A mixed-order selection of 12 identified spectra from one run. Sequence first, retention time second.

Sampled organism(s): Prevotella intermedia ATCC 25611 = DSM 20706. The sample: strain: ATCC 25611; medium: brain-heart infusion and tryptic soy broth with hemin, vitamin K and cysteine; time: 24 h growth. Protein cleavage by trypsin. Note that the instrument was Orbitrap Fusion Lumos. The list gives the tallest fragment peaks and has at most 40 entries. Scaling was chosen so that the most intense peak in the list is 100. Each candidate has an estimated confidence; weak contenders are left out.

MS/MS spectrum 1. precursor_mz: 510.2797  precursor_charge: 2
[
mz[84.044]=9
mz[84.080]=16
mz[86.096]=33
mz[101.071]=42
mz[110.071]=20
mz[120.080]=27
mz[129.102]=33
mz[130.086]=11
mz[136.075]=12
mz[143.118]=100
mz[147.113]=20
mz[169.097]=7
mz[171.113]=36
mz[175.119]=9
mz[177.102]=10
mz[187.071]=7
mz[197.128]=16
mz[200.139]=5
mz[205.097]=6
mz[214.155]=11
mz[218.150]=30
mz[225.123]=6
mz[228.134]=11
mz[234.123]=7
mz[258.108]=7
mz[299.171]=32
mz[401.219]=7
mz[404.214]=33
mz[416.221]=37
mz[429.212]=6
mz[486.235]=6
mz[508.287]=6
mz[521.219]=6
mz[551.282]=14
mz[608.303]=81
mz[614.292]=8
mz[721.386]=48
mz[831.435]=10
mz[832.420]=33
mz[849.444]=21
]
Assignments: 147.113 -> y1 | 218.150 -> y2 | 404.214 -> y4 | 551.282 -> y5 | 608.303 -> y6 | 721.386 -> y7 | 849.444 -> y8 | 171.113 -> b2 | 299.171 -> b3 | 129.102 -> y1-H2O | 130.086 -> y1-NH3 | 200.139 -> y2-H2O | 831.435 -> y8-H2O | 832.420 -> y8-NH3 | 416.221 -> y8-H2O++ | 143.118 -> a2 | 177.102 -> int(GF-CO) | 187.071 -> int(GE) | 205.097 -> int(GF) | 228.134 -> int(VQ) | 258.108 -> int(GEA) | 84.044 -> Imm-E-H2O | 84.080 -> Imm-K-NH3 | 86.096 -> Imm-L/I | 101.071 -> Imm-Q | 120.080 -> Imm-F
Top candidate: AVQLGFGEAK 99%
Retention time: 31.7 min

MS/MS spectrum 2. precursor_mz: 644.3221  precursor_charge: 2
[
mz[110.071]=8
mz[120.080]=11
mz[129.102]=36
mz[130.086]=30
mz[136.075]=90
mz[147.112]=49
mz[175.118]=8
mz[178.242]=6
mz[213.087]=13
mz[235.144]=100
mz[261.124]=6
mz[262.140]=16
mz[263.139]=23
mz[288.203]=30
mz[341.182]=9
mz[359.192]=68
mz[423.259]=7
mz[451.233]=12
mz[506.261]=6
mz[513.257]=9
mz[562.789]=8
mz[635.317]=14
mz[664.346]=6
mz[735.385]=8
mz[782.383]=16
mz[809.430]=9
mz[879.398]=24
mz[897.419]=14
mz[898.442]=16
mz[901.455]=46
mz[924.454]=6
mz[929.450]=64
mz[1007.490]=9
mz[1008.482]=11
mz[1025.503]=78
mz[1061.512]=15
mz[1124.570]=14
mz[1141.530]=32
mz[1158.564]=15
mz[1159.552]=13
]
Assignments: 147.112 -> y1 | 262.140 -> y2 | 359.192 -> y3 | 506.261 -> y4 | 809.430 -> y6 | 924.454 -> y7 | 1025.503 -> y8 | 513.257 -> y8++ | 1124.570 -> y9 | 562.789 -> y9++ | 263.139 -> b2 | 635.317 -> b5 | 782.383 -> b6 | 929.450 -> b7 | 1141.530 -> b9 | 129.102 -> y1-H2O | 130.086 -> y1-NH3 | 341.182 -> y3-H2O | 1007.490 -> y8-H2O | 235.144 -> a2 | 901.455 -> a7 | 213.087 -> int(PD) | 120.080 -> Imm-F | 136.075 -> Imm-Y
Top candidate: YVTDRFFPDK 99%
Retention time: 32.8 min

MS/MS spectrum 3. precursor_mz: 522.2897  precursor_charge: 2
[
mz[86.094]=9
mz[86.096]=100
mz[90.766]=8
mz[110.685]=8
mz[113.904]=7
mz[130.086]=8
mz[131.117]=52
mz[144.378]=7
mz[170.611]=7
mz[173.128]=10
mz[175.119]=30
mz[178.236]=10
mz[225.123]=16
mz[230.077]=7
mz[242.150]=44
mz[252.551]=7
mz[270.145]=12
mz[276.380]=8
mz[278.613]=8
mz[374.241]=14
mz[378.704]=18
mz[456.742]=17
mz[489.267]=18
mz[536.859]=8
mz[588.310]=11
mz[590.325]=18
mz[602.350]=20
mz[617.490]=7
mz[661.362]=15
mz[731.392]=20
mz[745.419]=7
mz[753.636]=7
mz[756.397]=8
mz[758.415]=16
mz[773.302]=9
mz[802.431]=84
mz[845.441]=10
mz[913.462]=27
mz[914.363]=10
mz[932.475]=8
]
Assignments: 374.241 -> y3 | 489.267 -> y4 | 602.350 -> y5 | 731.392 -> y6 | 802.431 -> y7 | 242.150 -> b2 | 130.086 -> y1-NH3 | 913.462 -> y8-NH3 | 456.742 -> y8-H2O++ | 225.123 -> b2-NH3 | 230.077 -> int(DN) | 86.096 -> Imm-L/I
Top candidate: LQAEIDNIK 99%
Another precursor seems to contribute: LSSPATLNSR/2 at m/z 523.28, with 175.119 -> y1 | 590.325 -> y5 | 661.362 -> y6 | 758.415 -> y7 | 932.475 -> y9
Retention time: 29.4 min

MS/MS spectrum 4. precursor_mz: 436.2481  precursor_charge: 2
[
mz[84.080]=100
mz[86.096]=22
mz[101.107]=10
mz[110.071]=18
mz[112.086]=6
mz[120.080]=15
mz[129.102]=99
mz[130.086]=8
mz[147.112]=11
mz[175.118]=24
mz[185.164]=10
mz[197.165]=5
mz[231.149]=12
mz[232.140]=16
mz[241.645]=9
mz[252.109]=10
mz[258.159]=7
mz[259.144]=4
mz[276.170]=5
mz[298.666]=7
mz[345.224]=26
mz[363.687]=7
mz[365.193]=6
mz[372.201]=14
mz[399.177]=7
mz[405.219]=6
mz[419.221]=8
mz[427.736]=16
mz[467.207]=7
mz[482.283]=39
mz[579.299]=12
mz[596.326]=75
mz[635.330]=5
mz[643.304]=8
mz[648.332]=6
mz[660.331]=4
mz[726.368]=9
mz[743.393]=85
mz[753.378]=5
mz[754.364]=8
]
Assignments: 175.118 -> y1 | 232.140 -> y2 | 345.224 -> y3 | 482.283 -> y4 | 241.645 -> y4++ | 596.326 -> y5 | 298.666 -> y5++ | 743.393 -> y6 | 372.201 -> y6++ | 276.170 -> b2 | 579.299 -> y5-NH3 | 726.368 -> y6-NH3 | 363.687 -> y6-NH3++ | 258.159 -> b2-H2O | 259.144 -> b2-NH3 | 101.107 -> a1 | 427.736 -> precursor-NH3++ | 252.109 -> int(NH) | 365.193 -> int(NHL) | 399.177 -> int(FNH) | 84.080 -> Imm-K-NH3 | 86.096 -> Imm-L/I | 110.071 -> Imm-H | 112.086 -> Imm-R-NH3 | 120.080 -> Imm-F
Top candidate: KFNHLGR 99%
Retention time: 19.4 min

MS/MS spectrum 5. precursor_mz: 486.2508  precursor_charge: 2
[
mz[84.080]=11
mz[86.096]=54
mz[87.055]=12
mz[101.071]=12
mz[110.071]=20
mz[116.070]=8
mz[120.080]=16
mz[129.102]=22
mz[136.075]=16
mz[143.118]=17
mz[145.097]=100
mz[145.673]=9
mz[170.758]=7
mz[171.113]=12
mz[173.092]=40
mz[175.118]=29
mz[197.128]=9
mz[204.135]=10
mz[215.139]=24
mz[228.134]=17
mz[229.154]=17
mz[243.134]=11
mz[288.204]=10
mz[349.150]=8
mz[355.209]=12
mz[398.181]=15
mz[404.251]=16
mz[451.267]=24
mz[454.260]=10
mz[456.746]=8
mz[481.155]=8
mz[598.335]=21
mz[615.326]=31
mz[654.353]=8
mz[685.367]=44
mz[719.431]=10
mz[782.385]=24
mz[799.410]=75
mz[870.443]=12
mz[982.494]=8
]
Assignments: 175.118 -> y1 | 288.204 -> y2 | 451.267 -> y3 | 598.335 -> y4 | 685.367 -> y5 | 799.410 -> y6 | 870.443 -> y7 | 173.092 -> b2 | 782.385 -> y6-NH3 | 145.097 -> a2 | 349.150 -> int(NSF) | 86.096 -> Imm-L/I | 87.055 -> Imm-N | 120.080 -> Imm-F | 136.075 -> Imm-Y
Top candidate: TANSFYLR 99%
Retention time: 29.4 min

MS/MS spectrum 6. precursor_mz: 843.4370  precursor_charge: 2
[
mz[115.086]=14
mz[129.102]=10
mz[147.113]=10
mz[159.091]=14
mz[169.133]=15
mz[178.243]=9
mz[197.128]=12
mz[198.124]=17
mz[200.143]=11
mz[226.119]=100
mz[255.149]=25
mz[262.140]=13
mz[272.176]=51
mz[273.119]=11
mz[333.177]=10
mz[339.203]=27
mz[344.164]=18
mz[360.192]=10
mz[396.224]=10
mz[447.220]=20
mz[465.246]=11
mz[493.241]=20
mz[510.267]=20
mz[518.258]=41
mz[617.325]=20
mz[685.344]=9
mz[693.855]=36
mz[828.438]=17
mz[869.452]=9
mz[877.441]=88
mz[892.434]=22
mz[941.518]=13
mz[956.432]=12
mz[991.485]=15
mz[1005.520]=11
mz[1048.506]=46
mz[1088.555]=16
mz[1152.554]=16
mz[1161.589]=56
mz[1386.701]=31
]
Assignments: 147.113 -> y1 | 262.140 -> y2 | 333.177 -> y3 | 447.220 -> y4 | 518.258 -> y5 | 617.325 -> y6 | 877.441 -> y8 | 991.485 -> y9 | 1048.506 -> y10 | 1161.589 -> y11 | 1386.701 -> y13 | 693.855 -> y13++ | 129.102 -> y1-H2O | 685.344 -> y13-NH3++ | 272.176 -> a2 | 198.124 -> int(PQ-CO) | 226.119 -> int(PQ) | 339.203 -> int(LPQ) | 360.192 -> int(PYV) | 396.224 -> int(PQLG) | 510.267 -> int(PQLGN) | 159.091 -> Imm-W
Top candidate: WLPQLGNPYVANADK 99%
Retention time: 43.8 min

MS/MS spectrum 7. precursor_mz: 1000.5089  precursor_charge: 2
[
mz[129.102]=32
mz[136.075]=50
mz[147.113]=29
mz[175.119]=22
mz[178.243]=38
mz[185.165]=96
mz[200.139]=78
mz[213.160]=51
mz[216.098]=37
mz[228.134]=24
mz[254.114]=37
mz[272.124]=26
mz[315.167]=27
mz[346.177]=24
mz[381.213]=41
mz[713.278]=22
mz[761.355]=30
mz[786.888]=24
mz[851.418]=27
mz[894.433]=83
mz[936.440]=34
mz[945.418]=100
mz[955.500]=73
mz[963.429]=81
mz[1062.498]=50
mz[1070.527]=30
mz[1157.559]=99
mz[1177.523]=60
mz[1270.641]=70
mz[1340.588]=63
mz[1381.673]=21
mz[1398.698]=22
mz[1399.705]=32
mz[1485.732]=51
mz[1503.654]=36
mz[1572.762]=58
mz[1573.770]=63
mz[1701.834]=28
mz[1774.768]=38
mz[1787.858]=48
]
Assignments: 147.113 -> y1 | 381.213 -> y3 | 955.500 -> y8 | 1070.527 -> y9 | 1157.559 -> y10 | 1270.641 -> y11 | 1398.698 -> y12 | 1485.732 -> y13 | 1572.762 -> y14 | 786.888 -> y14++ | 1787.858 -> y17 | 894.433 -> y17++ | 213.160 -> b2 | 129.102 -> y1-H2O | 1381.673 -> y12-NH3 | 185.165 -> a2 | 216.098 -> int(SQ) | 1399.705 -> y12 13C | 1573.770 -> y14 13C
Top candidate: VISGASSQLSDAFRAESFK 99%
Retention time: 38.0 min

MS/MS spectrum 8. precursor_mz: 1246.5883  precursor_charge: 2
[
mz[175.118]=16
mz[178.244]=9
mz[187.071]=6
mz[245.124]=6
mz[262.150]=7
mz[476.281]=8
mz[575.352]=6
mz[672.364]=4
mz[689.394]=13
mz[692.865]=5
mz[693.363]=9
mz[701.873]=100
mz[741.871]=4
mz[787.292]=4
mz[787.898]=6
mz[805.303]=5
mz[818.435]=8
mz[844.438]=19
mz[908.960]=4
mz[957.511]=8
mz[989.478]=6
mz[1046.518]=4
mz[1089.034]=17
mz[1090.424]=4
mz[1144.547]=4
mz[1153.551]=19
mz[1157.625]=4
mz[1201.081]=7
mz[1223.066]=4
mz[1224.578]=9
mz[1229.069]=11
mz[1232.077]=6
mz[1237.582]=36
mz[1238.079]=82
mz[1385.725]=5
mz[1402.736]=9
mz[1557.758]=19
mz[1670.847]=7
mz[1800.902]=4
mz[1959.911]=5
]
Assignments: 175.118 -> y1 | 262.150 -> y2 | 476.281 -> y4 | 575.352 -> y5 | 689.394 -> y6 | 818.435 -> y7 | 1402.736 -> y12 | 701.873 -> y12++ | 787.898 -> y14++ | 844.438 -> y15++ | 908.960 -> y16++ | 1089.034 -> y19++ | 1153.551 -> y20++ | 187.071 -> b2 | 805.303 -> b7 | 1090.424 -> b10 | 245.124 -> y2-NH3 | 672.364 -> y6-NH3 | 957.511 -> y8-NH3 | 1157.625 -> y10-NH3 | 1385.725 -> y12-NH3 | 692.865 -> y12-H2O++ | 693.363 -> y12-NH3++ | 1557.758 -> y14-NH3 | 1670.847 -> y15-NH3 | 1959.911 -> y17-NH3 | 1144.547 -> y20-H2O++ | 787.292 -> b7-H2O | 1237.582 -> precursor-H2O++ | 1238.079 -> precursor-NH3++
Top candidate: GEESLC[+57.0215]EIGDNNSIRENVTISR 99%
Retention time: 35.8 min

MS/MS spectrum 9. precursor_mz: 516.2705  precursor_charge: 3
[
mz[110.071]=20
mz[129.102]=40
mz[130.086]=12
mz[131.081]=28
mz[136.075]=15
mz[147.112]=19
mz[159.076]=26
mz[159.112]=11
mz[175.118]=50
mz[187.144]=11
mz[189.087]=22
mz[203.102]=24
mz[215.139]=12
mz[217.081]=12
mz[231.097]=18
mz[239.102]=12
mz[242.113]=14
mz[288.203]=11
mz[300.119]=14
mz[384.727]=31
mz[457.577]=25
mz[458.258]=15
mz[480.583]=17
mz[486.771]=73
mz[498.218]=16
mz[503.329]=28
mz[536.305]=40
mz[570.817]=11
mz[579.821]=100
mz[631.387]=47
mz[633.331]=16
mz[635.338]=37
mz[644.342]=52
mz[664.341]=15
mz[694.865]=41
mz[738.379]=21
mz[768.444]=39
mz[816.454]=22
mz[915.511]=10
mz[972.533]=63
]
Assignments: 175.118 -> y1 | 503.329 -> y4 | 631.387 -> y5 | 768.444 -> y6 | 384.727 -> y6++ | 915.511 -> y7 | 458.258 -> y7++ | 972.533 -> y8 | 486.771 -> y8++ | 536.305 -> y9++ | 579.821 -> y10++ | 644.342 -> y11++ | 694.865 -> y12++ | 738.379 -> y13++ | 159.076 -> b2 | 570.817 -> y10-H2O++ | 635.338 -> y11-H2O++ | 242.113 -> b3-H2O | 131.081 -> a2 | 189.087 -> int(ST) | 203.102 -> int(TE-CO) | 217.081 -> int(ES) | 231.097 -> int(TE) | 110.071 -> Imm-H
Top candidate: ASTESVGFHQSLKR 99%
Retention time: 22.8 min

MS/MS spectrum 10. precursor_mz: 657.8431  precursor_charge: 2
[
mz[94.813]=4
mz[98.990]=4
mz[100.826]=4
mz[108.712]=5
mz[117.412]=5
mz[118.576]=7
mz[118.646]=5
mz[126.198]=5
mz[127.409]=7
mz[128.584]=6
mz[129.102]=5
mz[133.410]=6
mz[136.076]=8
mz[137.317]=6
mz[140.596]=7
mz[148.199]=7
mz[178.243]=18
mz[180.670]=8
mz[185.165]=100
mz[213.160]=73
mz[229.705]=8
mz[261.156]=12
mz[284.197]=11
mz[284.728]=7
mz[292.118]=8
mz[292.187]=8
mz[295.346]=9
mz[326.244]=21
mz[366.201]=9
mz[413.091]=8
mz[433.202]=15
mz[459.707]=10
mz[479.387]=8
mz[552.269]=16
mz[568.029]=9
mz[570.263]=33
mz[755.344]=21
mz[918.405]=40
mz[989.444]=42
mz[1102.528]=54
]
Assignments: 261.156 -> y2 | 433.202 -> y4 | 570.263 -> y5 | 755.344 -> y7 | 918.405 -> y8 | 459.707 -> y8++ | 989.444 -> y9 | 1102.528 -> y10 | 213.160 -> b2 | 326.244 -> b3 | 129.102 -> y1-H2O | 185.165 -> a2 | 284.197 -> int(VLA) | 136.076 -> Imm-Y
Top candidate: LVLAYNAHGDNK 99%
Retention time: 25.9 min

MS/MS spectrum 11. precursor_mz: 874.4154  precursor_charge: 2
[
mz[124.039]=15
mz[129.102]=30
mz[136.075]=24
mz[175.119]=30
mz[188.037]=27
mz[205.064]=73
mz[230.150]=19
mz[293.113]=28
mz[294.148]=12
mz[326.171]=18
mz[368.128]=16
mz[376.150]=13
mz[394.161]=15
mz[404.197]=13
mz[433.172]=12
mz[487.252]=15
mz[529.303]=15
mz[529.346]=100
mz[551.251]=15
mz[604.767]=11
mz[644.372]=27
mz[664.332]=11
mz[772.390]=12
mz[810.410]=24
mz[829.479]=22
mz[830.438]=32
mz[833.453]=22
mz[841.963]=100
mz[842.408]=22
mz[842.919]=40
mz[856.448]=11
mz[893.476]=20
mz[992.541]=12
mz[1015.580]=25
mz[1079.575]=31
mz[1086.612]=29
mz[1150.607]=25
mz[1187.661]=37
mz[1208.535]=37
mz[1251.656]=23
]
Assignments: 294.148 -> y2 | 551.251 -> y4 | 664.332 -> y5 | 893.476 -> y7 | 992.541 -> y8 | 1079.575 -> y9 | 1150.607 -> y10 | 1251.656 -> y11 | 772.390 -> y13++ | 205.064 -> b2 | 368.128 -> b3 | 129.102 -> y1-H2O | 230.150 -> y2-CH4SO | 404.197 -> y3-H2O | 487.252 -> y4-CH4SO | 829.479 -> y7-CH4SO | 1015.580 -> y9-CH4SO | 1086.612 -> y10-CH4SO | 1187.661 -> y11-CH4SO | 433.172 -> b4-CH4SO | 376.150 -> int(YET-H2O) | 394.161 -> int(YET) | 136.075 -> Imm-Y
Top candidate: GM[+15.9949]YETASVTKIEQM[+15.9949]K 99%
Retention time: 26.3 min

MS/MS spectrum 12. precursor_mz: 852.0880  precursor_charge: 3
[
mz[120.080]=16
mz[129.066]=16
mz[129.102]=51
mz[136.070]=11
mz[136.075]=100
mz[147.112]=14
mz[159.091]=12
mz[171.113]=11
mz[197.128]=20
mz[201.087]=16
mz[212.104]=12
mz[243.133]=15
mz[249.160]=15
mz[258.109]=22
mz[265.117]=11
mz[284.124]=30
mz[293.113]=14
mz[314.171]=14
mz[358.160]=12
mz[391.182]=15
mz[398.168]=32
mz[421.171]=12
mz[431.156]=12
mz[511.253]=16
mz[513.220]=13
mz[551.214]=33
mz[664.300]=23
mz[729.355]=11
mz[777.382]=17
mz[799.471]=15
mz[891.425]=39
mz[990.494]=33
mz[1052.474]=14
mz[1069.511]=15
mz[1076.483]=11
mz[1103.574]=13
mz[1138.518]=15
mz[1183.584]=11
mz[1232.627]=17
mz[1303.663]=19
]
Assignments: 147.112 -> y1 | 391.182 -> y3 | 551.214 -> y4 | 664.300 -> y5 | 777.382 -> y6 | 891.425 -> y7 | 990.494 -> y8 | 1103.574 -> y9 | 1232.627 -> y10 | 1303.663 -> y11 | 513.220 -> b9++ | 1138.518 -> b10 | 129.102 -> y1-H2O | 120.080 -> b2-H2O++ | 201.087 -> int(AE) | 243.133 -> int(EI) | 314.171 -> int(IAE) | 136.075 -> Imm-Y
Top candidate: QKESATGC[+57.0215]YIIAEIVNILC[+57.0215]DEK 99%
Retention time: 59.4 min